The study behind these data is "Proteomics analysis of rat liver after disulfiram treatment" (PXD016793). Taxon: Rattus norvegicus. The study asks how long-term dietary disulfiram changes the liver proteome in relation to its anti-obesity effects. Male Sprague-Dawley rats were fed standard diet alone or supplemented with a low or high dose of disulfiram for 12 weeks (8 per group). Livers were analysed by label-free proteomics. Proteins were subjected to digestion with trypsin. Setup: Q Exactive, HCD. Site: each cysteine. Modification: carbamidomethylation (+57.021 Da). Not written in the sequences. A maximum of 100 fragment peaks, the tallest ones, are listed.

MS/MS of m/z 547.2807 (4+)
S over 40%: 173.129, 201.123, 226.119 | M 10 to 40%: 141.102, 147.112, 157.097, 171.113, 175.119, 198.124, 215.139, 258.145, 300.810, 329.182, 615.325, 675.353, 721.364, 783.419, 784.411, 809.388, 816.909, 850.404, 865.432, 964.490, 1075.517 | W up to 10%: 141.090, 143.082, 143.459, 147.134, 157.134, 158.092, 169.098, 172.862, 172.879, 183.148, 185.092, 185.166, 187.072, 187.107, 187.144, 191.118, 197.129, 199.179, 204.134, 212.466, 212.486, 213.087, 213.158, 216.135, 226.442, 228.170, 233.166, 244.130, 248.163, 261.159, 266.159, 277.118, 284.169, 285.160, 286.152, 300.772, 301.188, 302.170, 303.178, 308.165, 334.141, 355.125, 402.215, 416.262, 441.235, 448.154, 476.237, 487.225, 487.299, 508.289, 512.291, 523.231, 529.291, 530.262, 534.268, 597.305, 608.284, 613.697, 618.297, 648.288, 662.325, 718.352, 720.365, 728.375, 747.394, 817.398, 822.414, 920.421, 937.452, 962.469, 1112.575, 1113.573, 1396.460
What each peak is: 147.112 (y1), 284.169 (y2), 615.325 (y5), 308.165 (y5^2), 783.419 (y7), 1112.575 (y10), 816.909 (y15^2), 201.123 (b2), 258.145 (b3), 329.182 (b4), 266.159 (y2-H2O), 173.129 (a2), 301.188 (a4), 226.119 (int GAP), 618.297 (int PQPASH), 1113.573 (y10 iso1)
Proposed sequence: SLGAPQPASHQSLEPAPAYHK - 90%
PTMs: none | Theoretical neutral mass: 2185.0916 Da | Matched intensity: 40% | Backbone bonds with an ion: 9 of 20 | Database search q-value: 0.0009 | Precursor neutral mass: 2185.094 Da